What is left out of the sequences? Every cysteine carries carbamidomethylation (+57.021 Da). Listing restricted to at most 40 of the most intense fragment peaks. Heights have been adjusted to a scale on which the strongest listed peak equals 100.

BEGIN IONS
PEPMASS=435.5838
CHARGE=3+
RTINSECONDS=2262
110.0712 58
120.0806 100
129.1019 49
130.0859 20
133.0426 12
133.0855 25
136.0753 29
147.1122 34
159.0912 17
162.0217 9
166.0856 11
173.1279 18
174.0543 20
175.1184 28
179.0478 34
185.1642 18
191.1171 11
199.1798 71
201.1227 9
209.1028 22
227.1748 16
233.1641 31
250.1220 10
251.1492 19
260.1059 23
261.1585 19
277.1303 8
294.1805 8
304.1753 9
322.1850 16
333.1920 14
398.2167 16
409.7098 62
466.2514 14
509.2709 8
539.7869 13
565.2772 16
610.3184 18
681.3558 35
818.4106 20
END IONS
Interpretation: LIFLHATTGGFK (very strong)
Chemical formula: C63H97N15O15 | Monoisotopic mass: 1303.7289 Da | Explained intensity: 69% | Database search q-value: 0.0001 | Measured neutral mass: 1303.730 Da | Residues whose order the peaks leave open: T8-G10
Peak labels: 147.11 -> y1, 294.18 -> y2, 509.27 -> y5, 610.32 -> y6, 681.36 -> y7, 818.41 -> y8, 409.71 -> y8²⁺, 466.25 -> y9²⁺, 539.79 -> y10²⁺, 227.17 -> b2, 129.10 -> y1-H2O, 130.09 -> y1-NH3, 333.19 -> y3-H2O, 199.18 -> a2, 209.10 -> int. HA, 233.16 -> int. IF-CO, 251.15 -> int. LH, 261.16 -> int. IF, 322.19 -> int. LHA, 398.22 -> int. FLH, 110.07 -> H immonium, 120.08 -> F immonium

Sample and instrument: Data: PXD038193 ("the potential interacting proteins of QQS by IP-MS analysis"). Organism of origin: Arabidopsis thaliana. Sample details: material: anthers; time: flower stage 12-15; genotype: wild type; extract: anti-FLAG immunoprecipitation. enzyme=trypsin. Acquisition details: instrument LTQ, fragmentation HCD.